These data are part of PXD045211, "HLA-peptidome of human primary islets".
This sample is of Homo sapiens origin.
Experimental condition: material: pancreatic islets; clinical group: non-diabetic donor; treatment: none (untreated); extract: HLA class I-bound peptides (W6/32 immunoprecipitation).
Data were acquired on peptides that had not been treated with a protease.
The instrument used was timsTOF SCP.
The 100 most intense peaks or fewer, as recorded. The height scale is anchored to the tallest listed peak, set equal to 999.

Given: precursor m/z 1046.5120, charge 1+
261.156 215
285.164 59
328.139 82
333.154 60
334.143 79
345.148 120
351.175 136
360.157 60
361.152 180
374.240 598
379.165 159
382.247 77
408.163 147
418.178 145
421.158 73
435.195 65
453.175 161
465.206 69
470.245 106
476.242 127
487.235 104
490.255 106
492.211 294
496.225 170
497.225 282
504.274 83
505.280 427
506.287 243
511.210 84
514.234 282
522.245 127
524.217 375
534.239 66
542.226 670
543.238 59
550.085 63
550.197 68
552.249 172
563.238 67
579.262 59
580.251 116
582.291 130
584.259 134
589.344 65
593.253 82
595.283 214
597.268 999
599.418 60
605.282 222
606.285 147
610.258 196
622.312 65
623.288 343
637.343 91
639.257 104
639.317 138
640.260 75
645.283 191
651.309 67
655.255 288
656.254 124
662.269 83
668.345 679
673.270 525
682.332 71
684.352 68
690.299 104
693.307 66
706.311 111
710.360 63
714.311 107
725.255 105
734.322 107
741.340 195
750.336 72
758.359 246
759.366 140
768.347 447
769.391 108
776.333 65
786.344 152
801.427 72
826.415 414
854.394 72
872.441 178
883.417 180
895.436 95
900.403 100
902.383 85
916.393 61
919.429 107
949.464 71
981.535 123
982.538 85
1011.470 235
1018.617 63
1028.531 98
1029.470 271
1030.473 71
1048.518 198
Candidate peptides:
1) YGGTYMLNK (99%)
Theoretical neutral mass: 1045.4903 Da
Precursor error: +13.8 ppm
Bond coverage: 7 of 8
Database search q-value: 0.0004
Peaks accounted for:
y2: 261.156
b4-18: 361.152
y3: 374.240
b4: 379.165
GTYM internal: 453.175
y4: 505.280
y4 iso1: 506.287
a5: 514.234
YMLN internal: 522.245
b5-18: 524.217
b5: 542.226
b5 iso1: 543.238
y5-17: 651.309
b6-18: 655.255
b6-18 iso1: 656.254
y5: 668.345
b6: 673.270
a7: 758.359
a7 iso1: 759.366
b7-18: 768.347
y6: 769.391
b7: 786.344
y7: 826.415
b8: 900.403
precursor-17: 1029.470
precursor-17 iso1: 1030.473